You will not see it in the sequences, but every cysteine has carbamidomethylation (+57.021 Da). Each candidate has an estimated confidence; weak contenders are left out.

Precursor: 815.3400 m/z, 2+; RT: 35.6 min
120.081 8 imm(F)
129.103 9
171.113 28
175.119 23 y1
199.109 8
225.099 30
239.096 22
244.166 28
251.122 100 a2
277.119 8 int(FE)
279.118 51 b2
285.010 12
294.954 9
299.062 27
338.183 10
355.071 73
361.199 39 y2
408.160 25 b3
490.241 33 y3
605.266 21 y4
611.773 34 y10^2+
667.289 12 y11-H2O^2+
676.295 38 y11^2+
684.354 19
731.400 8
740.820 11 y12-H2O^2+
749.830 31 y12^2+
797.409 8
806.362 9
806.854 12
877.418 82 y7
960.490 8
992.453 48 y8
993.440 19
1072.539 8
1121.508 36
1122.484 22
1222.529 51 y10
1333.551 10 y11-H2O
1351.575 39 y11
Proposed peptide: MFETEDGSKDEWR (prob. 90%)
Chemical formula: C69H100N18O26S
Theoretical neutral mass: 1628.6777 Da
Mass error: -7.5 ppm
Backbone bonds with an ion: 9 of 12
Observed mass: 1628.665 Da

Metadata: The sample material stems from Homo sapiens. These are HCD spectra.